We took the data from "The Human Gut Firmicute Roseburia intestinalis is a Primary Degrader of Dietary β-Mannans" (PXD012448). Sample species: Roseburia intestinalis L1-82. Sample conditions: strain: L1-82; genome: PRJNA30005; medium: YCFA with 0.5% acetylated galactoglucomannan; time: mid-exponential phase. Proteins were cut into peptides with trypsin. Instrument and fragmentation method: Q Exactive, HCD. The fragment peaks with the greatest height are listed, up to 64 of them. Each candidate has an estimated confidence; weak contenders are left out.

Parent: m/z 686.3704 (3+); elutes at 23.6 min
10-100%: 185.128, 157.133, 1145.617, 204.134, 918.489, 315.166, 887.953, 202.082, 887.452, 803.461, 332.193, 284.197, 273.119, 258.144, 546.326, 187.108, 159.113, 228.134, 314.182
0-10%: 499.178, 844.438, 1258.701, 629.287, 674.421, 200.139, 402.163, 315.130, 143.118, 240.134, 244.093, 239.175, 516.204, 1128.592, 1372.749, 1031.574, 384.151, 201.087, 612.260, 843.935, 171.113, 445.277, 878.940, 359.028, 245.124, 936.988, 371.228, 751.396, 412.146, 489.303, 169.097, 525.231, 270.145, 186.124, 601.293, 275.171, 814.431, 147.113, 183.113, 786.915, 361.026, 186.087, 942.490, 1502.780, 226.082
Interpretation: LAVSGGAENINLDEKTIQK(+57.02) 75%
Observed mass: 2056.089 Da
What each peak is: 204.134 (y1), 332.193 (y2), 445.277 (y3), 546.326 (y4), 674.421 (y5), 803.461 (y6), 918.489 (y7), 1031.574 (y8), 1145.617 (y9), 1258.701 (y10), 1372.749 (y11), 751.396 (y12^2), 786.915 (y13^2), 843.935 (y15^2), 887.452 (y16^2), 936.988 (y17^2), 185.128 (b2), 284.197 (b3), 371.228 (b4), 186.124 (y1-H2O), 187.108 (y1-NH3), 314.182 (y2-H2O), 315.166 (y2-NH3), 1128.592 (y9-NH3), 878.940 (y16-NH3^2), 157.133 (a2), 143.118 (int. AV-CO), 171.113 (int. AV), 186.087 (int. GGA), 200.139 (int. NI-CO), 201.087 (int. AE), 202.082 (int. SGG), 226.082 (int. EN-H2O), 228.134 (int. NI), 240.134 (int. EK-H2O), 244.093 (int. EN), 258.144 (int. EK), 273.119 (int. SGGA), 315.130 (int. AEN), 844.438 (y15^2 iso1), 887.953 (y16^2 iso1)